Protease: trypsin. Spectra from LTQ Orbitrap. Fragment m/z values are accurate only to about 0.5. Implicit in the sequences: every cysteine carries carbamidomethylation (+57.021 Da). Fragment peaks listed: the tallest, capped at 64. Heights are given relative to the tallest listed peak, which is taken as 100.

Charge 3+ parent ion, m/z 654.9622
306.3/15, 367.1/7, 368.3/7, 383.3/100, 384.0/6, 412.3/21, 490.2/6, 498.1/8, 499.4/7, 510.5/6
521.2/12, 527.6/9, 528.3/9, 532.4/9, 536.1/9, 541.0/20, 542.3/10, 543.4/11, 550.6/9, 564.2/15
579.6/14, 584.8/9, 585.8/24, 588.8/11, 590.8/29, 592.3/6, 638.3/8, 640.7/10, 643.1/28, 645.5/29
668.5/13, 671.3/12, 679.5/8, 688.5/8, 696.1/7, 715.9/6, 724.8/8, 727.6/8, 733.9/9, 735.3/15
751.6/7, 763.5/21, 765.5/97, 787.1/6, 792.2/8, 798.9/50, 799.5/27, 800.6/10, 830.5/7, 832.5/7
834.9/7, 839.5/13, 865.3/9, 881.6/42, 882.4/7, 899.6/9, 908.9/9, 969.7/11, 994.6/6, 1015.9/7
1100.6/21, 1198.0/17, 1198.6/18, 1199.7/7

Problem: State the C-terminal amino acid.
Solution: K, lysine.

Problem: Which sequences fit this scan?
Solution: S[+79.9663]AQAGPSWEGFPGPAAQPK - 0.98

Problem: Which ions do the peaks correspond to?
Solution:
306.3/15 y6++, 367.1/7 b3, 368.3/7 ?, 383.3/100 y8++, 384.0/6 ?, 412.3/21 ?, 490.2/6 ?, 498.1/8 b9++, 499.4/7 ?, 510.5/6 ?
521.2/12 ?, 527.6/9 ?, 528.3/9 ?, 532.4/9 ?, 536.1/9 ?, 541.0/20 y11-H2O++, 542.3/10 ?, 543.4/11 ?, 550.6/9 ?, 564.2/15 ?
579.6/14 ?, 584.8/9 ?, 585.8/24 ?, 588.8/11 ?, 590.8/29 b11-H2O++, 592.3/6 b6, 638.3/8 ?, 640.7/10 ?, 643.1/28 y12++, 645.5/29 ?
668.5/13 y7, 671.3/12 ?, 679.5/8 b7, 688.5/8 ?, 696.1/7 ?, 715.9/6 ?, 724.8/8 ?, 727.6/8 ?, 733.9/9 ?, 735.3/15 y14++
751.6/7 ?, 763.5/21 y15++, 765.5/97 y8, 787.1/6 ?, 792.2/8 ?, 798.9/50 y16++, 799.5/27 ?, 800.6/10 ?, 830.5/7 ?, 832.5/7 ?
834.9/7 ?, 839.5/13 ?, 865.3/9 b8, 881.6/42 ?, 882.4/7 ?, 899.6/9 ?, 908.9/9 b18++, 969.7/11 y10, 994.6/6 b9, 1015.9/7 ?
1100.6/21 b11-H3PO4, 1198.0/17 ?, 1198.6/18 b11, 1199.7/7 b11 M+1

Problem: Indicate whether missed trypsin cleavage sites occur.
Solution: It has none.

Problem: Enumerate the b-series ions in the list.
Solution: b3, b6, b7, b8, b9, b11 and b18.